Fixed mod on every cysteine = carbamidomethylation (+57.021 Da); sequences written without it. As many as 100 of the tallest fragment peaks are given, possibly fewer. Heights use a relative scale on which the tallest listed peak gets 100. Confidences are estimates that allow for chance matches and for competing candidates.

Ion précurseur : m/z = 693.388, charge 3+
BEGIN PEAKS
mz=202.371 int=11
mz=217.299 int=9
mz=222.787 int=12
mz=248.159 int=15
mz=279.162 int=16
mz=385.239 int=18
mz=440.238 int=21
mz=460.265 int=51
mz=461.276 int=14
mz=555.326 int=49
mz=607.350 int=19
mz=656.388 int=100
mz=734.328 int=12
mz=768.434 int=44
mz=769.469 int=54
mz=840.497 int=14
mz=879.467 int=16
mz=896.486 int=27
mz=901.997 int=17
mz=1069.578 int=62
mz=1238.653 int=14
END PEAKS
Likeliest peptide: RFGVPVLADGGIQNVGHITK
Probability: 99%
Chemical formula: C93H152N28O26
Theoretical neutral mass: 2077.1433 Da
Matched intensity: 84%
Cleavages seen: 10 of 19
Source protein: Inosine-5'-monophosphate dehydrogenase (NEMVEDRAFT_v1g177384, A7RG06)
Organism: Nematostella vectensis
Stretches of unproven order: R1-V4, D9-G11, N14-V15, G16-I18, T19-K20
Identified fragments:
| m/z | ion |
|---|---|
| 248.159 | y2 +TK |
| 555.326 | y5 +GHI |
| 768.434 | y7 +NV |
| 896.486 | y8 +Q |
| 1238.653 | y12 |
| 460.265 | b4 |
| 279.162 | b5++ +P |
| 656.388 | b6 +V |
| 769.469 | b7 +L |
| 385.239 | b7++ |
| 840.497 | b8 +A |
| 1069.578 | b11 +DGG |
| 879.467 | y8-NH3 |
| 440.238 | y8-NH3++ |

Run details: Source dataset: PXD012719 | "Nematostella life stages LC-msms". Organism(s): Nematostella vectensis. enzyme=trypsin. Instrument used: Q Exactive. Fragmentation used: HCD.